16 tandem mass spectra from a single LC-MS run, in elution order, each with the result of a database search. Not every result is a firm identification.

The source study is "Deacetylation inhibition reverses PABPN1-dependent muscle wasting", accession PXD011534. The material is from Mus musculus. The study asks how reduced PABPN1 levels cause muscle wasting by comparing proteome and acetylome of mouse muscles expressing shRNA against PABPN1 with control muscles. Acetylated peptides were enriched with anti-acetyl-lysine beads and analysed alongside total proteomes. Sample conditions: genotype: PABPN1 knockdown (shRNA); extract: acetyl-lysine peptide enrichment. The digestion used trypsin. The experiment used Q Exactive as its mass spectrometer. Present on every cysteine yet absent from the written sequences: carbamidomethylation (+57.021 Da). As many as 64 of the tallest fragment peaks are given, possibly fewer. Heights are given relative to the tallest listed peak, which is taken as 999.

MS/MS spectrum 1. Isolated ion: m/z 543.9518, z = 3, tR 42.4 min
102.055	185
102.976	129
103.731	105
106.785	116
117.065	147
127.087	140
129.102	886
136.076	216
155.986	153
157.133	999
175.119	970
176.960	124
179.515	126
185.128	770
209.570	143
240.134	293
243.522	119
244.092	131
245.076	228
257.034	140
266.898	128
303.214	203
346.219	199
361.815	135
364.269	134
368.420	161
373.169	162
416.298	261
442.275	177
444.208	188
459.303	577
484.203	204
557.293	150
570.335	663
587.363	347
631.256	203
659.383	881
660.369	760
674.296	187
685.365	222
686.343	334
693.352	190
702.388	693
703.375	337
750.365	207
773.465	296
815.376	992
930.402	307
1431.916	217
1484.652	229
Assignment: IAEKDEEIDQLK[Carbamyl]R (prob. 90%)
Mass error: -2.1 ppm | Share of listed intensity explained: 50% | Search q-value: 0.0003
Ion assignments: 102.055 = imm(E), 157.133 = a(2), 175.119 = y(1), 185.128 = b(2), 244.092 = int DQ, 245.076 = int DE, 346.219 = y(2), 373.169 = int EKD, 442.275 = y(3)-NH3, 444.208 = int AEKD, 459.303 = y(3), 557.293 = b(5), 570.335 = y(4)-NH3, 587.363 = y(4), 685.365 = y(5)-NH3, 702.388 = y(5), 750.365 = y(12)-NH3++, 815.376 = b(7)

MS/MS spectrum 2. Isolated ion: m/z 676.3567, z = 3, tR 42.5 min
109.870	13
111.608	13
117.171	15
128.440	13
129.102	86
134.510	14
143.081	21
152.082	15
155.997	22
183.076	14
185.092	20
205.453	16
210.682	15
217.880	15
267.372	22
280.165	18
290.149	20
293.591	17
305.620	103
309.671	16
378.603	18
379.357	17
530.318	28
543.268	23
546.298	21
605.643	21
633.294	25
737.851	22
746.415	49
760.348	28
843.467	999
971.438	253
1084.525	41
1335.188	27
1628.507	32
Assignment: AASGTKEDPNLVPSISNK[Acetyl]R selected as M+1 (prob. 90%)
Share of listed intensity explained: 68% | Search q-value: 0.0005
Ion assignments: 143.081 = b(2), 185.092 = int PS, 546.298 = y(4), 746.415 = y(6), 760.348 = b(8), 843.467 = y(7), 971.438 = b(10), 1084.525 = b(11)

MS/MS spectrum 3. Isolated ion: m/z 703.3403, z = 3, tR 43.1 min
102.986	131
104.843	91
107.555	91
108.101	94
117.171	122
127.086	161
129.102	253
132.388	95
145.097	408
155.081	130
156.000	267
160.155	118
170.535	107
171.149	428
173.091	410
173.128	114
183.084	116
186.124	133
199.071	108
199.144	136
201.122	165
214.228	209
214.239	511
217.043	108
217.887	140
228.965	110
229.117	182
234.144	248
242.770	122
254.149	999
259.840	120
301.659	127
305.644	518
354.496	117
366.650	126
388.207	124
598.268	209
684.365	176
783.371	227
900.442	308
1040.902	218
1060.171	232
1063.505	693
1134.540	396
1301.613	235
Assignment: ATVVESSEK[Acetyl]AYSEAHEISK selected as M+1 (prob. 90%)
Share of listed intensity explained: 40% | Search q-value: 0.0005
Ion assignments: 129.102 = y(1)-H2O, 145.097 = a(2), 155.081 = b(2)-H2O, 173.091 = b(2), 234.144 = y(2), 254.149 = b(3)-H2O, 684.365 = y(6), 900.442 = y(8), 1063.505 = y(9), 1134.540 = y(10)

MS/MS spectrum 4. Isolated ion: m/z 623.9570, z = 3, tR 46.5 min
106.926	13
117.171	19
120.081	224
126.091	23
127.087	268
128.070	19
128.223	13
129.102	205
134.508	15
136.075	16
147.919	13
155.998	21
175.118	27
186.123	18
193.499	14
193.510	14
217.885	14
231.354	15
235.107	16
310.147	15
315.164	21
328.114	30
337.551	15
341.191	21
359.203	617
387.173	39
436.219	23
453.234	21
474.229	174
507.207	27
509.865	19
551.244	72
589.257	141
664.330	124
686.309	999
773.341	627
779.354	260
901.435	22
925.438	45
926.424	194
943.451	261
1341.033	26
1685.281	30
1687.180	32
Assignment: SGKYDLDFK[Acetyl]SPDDPSR selected as M+1 (prob. 99%)
Share of listed intensity explained: 82% | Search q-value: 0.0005
Ion assignments: 120.081 = imm(F), 126.091 = imm(K(ac)-NH3), 136.075 = imm(Y), 175.118 = y(1), 186.123 = int GK, 328.114 = int PDD, 341.191 = y(3)-H2O, 359.203 = y(3), 387.173 = y(7)++, 436.219 = b(4), 474.229 = y(4), 507.207 = int YDLD, 551.244 = b(5), 589.257 = y(5), 664.330 = b(6), 686.309 = y(6), 773.341 = y(7), 779.354 = b(7), 925.438 = y(8)-H2O, 926.424 = b(8), 943.451 = y(8)

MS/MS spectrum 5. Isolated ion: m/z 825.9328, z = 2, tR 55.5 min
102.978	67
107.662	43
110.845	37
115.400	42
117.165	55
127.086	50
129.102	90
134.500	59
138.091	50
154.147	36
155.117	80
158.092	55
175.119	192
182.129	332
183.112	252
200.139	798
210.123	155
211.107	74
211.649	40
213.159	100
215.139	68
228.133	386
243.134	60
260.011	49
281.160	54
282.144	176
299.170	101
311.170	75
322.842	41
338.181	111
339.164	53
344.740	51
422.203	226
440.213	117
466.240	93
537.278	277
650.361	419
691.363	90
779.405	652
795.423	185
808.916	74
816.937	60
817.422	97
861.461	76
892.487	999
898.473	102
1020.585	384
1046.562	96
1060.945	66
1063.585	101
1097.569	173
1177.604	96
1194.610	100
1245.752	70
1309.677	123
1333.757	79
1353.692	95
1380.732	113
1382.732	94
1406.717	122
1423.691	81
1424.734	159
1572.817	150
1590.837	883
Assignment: QVAGTMK[Acetyl]LELAQYR selected as M+1 (prob. 99%)
Share of listed intensity explained: 47% | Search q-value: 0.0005
Ion assignments: 158.092 = y(1)-NH3, 175.119 = y(1), 200.139 = a(2), 210.123 = b(2)-H2O, 211.107 = b(2)-NH3, 215.139 = int LE-CO, 228.133 = b(2), 243.134 = int LE, 281.160 = b(3)-H2O, 282.144 = b(3)-NH3, 299.170 = b(3), 338.181 = y(2), 339.164 = b(4)-NH3, 440.213 = b(5)-NH3, 466.240 = y(3), 537.278 = y(4), 650.361 = y(5), 779.405 = y(6), 892.487 = y(7)

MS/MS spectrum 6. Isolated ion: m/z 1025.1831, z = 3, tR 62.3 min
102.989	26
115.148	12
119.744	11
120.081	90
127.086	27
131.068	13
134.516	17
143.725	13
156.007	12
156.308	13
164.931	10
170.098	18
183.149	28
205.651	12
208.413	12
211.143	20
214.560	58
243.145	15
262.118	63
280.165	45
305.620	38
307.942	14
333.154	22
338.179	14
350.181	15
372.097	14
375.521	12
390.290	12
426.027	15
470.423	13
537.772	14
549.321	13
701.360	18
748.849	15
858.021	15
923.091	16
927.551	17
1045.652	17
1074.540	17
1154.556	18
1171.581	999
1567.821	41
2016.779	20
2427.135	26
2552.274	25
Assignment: FNAK[Acetyl]FAVELEGEQPISVPPSTNHTVYR selected as M+1 (prob. 60%); or something else (prob. 40%)
Ion assignments: 120.081 = imm(F), 183.149 = int PI-CO, 211.143 = int PI, 262.118 = b(2), 333.154 = b(3), 338.179 = y(2), 537.772 = y(9)++, 1074.540 = y(9), 1154.556 = y(10)-NH3, 1171.581 = y(10), 1567.821 = y(14), 2552.274 = y(23)-H2O

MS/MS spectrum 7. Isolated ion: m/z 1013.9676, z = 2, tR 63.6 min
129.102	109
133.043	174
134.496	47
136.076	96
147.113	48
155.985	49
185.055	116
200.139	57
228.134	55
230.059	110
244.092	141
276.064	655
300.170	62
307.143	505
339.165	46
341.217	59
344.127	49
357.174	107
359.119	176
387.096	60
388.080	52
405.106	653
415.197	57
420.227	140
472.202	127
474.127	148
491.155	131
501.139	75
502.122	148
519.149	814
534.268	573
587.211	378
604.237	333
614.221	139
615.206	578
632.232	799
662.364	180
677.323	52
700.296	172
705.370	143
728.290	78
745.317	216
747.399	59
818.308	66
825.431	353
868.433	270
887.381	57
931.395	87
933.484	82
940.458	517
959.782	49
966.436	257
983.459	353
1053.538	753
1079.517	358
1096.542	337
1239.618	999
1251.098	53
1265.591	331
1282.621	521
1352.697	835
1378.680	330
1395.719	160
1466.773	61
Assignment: CDENILWLDYK[Carbamyl]NICK (prob. 90%)
Mass error: -4.0 ppm | Share of listed intensity explained: 65% | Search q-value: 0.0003
Ion assignments: 129.102 = y(1)-H2O, 133.043 = a(1), 136.076 = imm(Y), 147.113 = y(1), 200.139 = int NI-CO, 228.134 = int NI, 244.092 = int EN, 276.064 = b(2), 300.170 = int LW, 307.143 = y(2), 339.165 = int ENI-H2O, 341.217 = int NIL, 357.174 = int ENI, 359.119 = int DEN, 387.096 = b(3)-H2O, 405.106 = b(3), 415.197 = int WLD, 420.227 = y(3), 472.202 = int DENI, 491.155 = a(4), 501.139 = b(4)-H2O, 502.122 = b(4)-NH3, 519.149 = b(4), 534.268 = y(4), 604.237 = a(5), 614.221 = b(5)-H2O, 615.206 = b(5)-NH3, 632.232 = b(5), 705.370 = y(5), 728.290 = b(6)-NH3, 745.317 = b(6), 868.433 = y(6), 931.395 = b(7), 966.436 = y(7)-NH3, 983.459 = y(7), 1079.517 = y(8)-NH3, 1096.542 = y(8), 1265.591 = y(9)-NH3, 1282.621 = y(9), 1378.680 = y(10)-NH3

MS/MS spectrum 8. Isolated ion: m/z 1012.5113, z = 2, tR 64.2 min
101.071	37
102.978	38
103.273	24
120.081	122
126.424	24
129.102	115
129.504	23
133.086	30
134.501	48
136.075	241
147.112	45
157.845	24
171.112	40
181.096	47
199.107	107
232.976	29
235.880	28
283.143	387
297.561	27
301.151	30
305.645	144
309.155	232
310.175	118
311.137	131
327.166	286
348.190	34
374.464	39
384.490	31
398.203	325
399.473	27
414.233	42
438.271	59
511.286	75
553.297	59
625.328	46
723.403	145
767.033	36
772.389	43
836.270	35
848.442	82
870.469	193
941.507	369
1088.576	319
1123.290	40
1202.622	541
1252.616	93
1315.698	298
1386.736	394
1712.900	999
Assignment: YFPTQALNFAFK[Acetyl]DKYK selected as M+1 (prob. 90%)
Share of listed intensity explained: 87% | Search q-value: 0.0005
Ion assignments: 101.071 = imm(Q), 120.081 = imm(F), 129.102 = y(1)-H2O, 136.075 = imm(Y), 147.112 = y(1), 171.112 = int PT-CO, 181.096 = int PT-H2O, 199.107 = int PT, 283.143 = a(2), 301.151 = int TQA, 309.155 = int PTQ-H2O, 310.175 = y(2), 311.137 = b(2), 327.166 = int PTQ, 398.203 = int PTQA, 414.233 = int K[Acetyl]DK, 438.271 = y(3), 511.286 = int PTQAL, 553.297 = y(4), 625.328 = int PTQALN, 723.403 = y(5), 870.469 = y(6), 941.507 = y(7), 1088.576 = y(8), 1202.622 = y(9), 1315.698 = y(10), 1386.736 = y(11), 1712.900 = y(14)

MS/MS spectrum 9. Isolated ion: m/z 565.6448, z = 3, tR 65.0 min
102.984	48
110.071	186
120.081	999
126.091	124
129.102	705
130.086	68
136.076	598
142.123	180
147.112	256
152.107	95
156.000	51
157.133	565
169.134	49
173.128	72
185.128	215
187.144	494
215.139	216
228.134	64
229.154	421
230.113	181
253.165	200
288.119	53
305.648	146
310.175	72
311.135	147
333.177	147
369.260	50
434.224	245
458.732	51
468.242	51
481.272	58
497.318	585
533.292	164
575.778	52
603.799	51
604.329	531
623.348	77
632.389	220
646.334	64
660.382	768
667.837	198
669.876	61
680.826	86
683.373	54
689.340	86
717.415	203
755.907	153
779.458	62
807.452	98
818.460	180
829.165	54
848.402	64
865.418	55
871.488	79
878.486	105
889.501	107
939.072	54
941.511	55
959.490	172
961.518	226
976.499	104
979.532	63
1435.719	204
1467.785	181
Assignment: ALELFRNDIAAK[Carbamyl]YK (prob. 40%); or something else (prob. 60%)
Ion assignments: 120.081 = imm(F), 129.102 = y(1)-H2O, 130.086 = y(1)-NH3, 136.076 = imm(Y), 147.112 = y(1), 157.133 = a(2), 185.128 = b(2), 310.175 = y(2), 481.272 = y(3), 623.348 = y(5), 755.907 = y(12)++, 959.490 = b(8)

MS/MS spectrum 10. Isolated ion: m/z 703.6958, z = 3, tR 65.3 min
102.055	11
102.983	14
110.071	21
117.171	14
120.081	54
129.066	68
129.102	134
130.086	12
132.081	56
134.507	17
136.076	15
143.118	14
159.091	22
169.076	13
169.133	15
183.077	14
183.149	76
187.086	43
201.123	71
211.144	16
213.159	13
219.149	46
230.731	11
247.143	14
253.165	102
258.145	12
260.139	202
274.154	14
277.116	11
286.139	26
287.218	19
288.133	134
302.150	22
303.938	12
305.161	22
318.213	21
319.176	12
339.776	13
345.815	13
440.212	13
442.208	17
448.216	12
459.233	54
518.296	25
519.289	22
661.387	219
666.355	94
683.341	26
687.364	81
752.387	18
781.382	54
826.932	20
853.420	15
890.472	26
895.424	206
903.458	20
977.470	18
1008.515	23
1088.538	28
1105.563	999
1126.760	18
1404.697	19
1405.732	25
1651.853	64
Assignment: TWK[Acetyl]FVEGLPINDFSREK selected as M+1 (prob. 99%)
Share of listed intensity explained: 64% | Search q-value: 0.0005
Ion assignments: 102.055 = imm(E), 120.081 = imm(F), 129.102 = y(1)-H2O, 130.086 = y(1)-NH3, 143.118 = imm(K(ac)), 159.091 = imm(W), 183.149 = int LP-CO, 211.144 = int LP, 219.149 = int FV-CO, 247.143 = int FV, 258.145 = y(2)-H2O, 260.139 = a(2), 286.139 = int VEG, 288.133 = b(2), 440.212 = int PIND, 448.216 = y(7)++, 519.289 = y(4), 666.355 = y(5), 752.387 = y(13)++, 781.382 = y(6), 895.424 = y(7), 1008.515 = y(8), 1088.538 = y(9)-NH3, 1105.563 = y(9), 1404.697 = y(12)

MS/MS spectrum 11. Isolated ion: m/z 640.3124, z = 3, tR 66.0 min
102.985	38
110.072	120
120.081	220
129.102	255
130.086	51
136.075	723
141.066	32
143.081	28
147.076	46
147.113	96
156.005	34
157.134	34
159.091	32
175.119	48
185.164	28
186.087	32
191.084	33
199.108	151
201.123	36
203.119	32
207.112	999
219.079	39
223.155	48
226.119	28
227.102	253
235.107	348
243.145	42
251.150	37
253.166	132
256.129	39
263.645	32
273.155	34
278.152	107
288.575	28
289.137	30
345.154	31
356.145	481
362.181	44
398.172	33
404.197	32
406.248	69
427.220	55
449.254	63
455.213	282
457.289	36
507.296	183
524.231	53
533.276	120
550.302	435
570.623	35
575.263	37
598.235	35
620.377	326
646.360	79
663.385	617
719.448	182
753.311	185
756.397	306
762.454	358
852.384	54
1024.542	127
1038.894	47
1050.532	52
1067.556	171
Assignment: SFYPEEVSSMVLTK[Carbamyl]MK (prob. 90%)
Mass error: -3.3 ppm | Share of listed intensity explained: 71% | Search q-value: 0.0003
Ion assignments: 120.081 = imm(F), 129.102 = y(1)-H2O, 130.086 = y(1)-NH3, 136.075 = imm(Y), 147.113 = y(1), 191.084 = int SM-CO, 199.108 = int PE-CO, 207.112 = a(2), 219.079 = int SM, 227.102 = int PE, 235.107 = b(2), 273.155 = int TK[Carbamyl], 278.152 = y(2), 356.145 = int PEE, 398.172 = b(3), 404.197 = int TK[Carbamyl]M, 449.254 = y(3), 455.213 = int PEEV, 533.276 = y(4)-NH3, 550.302 = y(4), 646.360 = y(5)-NH3, 663.385 = y(5), 753.311 = b(6), 762.454 = y(6), 852.384 = b(7), 1050.532 = y(9)-NH3, 1067.556 = y(9)

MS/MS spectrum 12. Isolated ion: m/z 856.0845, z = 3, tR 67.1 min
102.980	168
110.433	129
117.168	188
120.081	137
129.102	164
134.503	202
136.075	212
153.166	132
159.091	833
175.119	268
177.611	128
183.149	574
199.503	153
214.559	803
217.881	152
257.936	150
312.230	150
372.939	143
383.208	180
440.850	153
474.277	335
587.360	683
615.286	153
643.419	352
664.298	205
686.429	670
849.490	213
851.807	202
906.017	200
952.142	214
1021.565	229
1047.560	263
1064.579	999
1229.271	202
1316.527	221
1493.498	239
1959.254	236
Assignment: LTWFSPEDDGGSPITNYVIQK[Carbamyl]R (prob. 40%); or something else (prob. 60%)
Ion assignments: 120.081 = imm(F), 136.075 = imm(Y), 159.091 = imm(W), 175.119 = y(1), 383.208 = b(3)-H2O, 474.277 = y(3), 587.360 = y(4), 686.429 = y(5), 849.490 = y(6), 1047.560 = y(8)-NH3, 1064.579 = y(8)

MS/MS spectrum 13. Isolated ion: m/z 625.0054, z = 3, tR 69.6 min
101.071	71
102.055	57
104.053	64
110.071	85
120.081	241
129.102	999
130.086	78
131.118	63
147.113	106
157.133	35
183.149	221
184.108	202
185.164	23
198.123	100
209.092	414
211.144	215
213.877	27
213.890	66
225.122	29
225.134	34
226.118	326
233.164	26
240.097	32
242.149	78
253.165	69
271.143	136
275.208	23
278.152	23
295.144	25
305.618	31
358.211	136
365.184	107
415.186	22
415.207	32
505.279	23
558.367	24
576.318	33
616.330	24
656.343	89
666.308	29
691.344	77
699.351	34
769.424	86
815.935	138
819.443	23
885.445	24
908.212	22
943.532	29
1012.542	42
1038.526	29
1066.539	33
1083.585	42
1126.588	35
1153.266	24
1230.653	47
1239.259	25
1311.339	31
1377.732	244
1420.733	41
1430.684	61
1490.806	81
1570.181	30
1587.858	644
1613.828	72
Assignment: NK[Acetyl]PLFFADKLYKSMK selected as M+1 (prob. 98%)
Share of listed intensity explained: 50% | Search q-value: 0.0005
Ion assignments: 104.053 = imm(M), 120.081 = imm(F), 129.102 = y(1)-H2O, 130.086 = y(1)-NH3, 147.113 = y(1), 278.152 = y(2), 358.211 = int PLF, 365.184 = y(3), 505.279 = int PLFF, 576.318 = int PLFFA, 656.343 = y(5), 691.344 = int PLFFAD, 769.424 = y(6), 1012.542 = y(8), 1083.585 = y(9), 1230.653 = y(10), 1377.732 = y(11), 1490.806 = y(12), 1587.858 = y(13)

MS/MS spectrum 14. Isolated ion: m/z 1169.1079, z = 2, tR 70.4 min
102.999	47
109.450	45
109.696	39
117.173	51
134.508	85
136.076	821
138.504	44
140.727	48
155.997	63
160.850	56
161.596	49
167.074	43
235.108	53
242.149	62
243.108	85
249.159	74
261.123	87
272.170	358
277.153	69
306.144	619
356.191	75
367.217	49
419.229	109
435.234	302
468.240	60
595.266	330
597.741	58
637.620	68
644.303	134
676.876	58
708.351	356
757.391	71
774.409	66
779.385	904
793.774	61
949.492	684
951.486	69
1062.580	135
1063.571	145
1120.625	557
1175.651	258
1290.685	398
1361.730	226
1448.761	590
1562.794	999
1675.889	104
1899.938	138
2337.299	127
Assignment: AAYLQNLNSADLLK[Acetyl]ALCYPR selected as M+1 (prob. 99%)
Share of listed intensity explained: 82% | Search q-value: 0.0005
Ion assignments: 136.076 = imm(Y), 235.108 = int AY, 242.149 = int LQ, 243.108 = int QN, 249.159 = int YL-CO, 261.123 = int YP, 272.170 = y(2), 277.153 = int YL, 306.144 = b(3), 356.191 = int LQN, 419.229 = b(4), 435.234 = y(3), 595.266 = y(4), 644.303 = b(6)-NH3, 708.351 = y(5), 757.391 = b(7)-NH3, 774.409 = b(7), 779.385 = y(6), 949.492 = y(7), 951.486 = b(17)++, 1062.580 = y(8), 1175.651 = y(9), 1290.685 = y(10), 1361.730 = y(11), 1448.761 = y(12), 1562.794 = y(13), 1675.889 = y(14), 1899.938 = y(16)-H2O

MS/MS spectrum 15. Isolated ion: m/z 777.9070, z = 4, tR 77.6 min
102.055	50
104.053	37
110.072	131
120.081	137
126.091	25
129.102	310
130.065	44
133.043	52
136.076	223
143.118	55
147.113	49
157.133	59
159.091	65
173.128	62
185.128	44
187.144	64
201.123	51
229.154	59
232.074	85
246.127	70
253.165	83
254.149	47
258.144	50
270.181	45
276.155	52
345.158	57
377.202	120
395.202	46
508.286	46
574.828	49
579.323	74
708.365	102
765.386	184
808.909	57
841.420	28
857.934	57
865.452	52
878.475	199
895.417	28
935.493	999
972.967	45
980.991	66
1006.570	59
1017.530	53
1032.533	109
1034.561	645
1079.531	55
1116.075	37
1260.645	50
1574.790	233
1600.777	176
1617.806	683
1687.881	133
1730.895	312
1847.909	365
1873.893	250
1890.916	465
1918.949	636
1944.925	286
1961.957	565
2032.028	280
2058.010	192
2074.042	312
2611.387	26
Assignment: VSHALAEGLGVIACIGEK[Acetyl]LDEREAGITEK selected as M+1 (prob. 99%)
Share of listed intensity explained: 40% | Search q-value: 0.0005
Ion assignments: 102.055 = imm(E), 110.072 = imm(H), 126.091 = imm(K(ac)-NH3), 129.102 = y(1)-H2O, 133.043 = imm(C(cam)), 143.118 = imm(K(ac)), 147.113 = y(1), 258.144 = y(2)-H2O, 270.181 = int LGV, 276.155 = y(2), 345.158 = int IAC, 377.202 = y(3), 395.202 = b(4), 508.286 = b(5), 579.323 = b(6), 708.365 = b(7), 765.386 = b(8), 808.909 = y(14)++, 865.452 = y(15)++, 878.475 = b(9), 935.493 = b(10), 980.991 = y(17)++, 1006.570 = a(11), 1032.533 = y(9), 1034.561 = b(11), 1260.645 = y(11), 2074.042 = y(18)

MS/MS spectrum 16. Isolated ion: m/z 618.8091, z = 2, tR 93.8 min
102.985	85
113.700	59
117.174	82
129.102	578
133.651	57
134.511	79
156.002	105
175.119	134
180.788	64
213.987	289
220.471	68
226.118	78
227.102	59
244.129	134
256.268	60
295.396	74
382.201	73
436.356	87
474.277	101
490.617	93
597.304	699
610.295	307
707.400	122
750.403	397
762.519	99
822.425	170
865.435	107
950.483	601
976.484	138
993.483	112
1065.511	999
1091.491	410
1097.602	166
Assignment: KDGADFAK[Carbamyl]WR (prob. 30%); or K[Carbamyl]DGADFAKWR (prob. 5%); or something else (prob. 65%)
Ion assignments, assuming the first: 175.119 = y(1), 226.118 = b(2)-H2O, 227.102 = b(2)-NH3, 244.129 = b(2), 610.295 = precursor-NH3++, 750.403 = y(5), 865.435 = y(6), 993.483 = y(8), 1091.491 = y(9)-NH3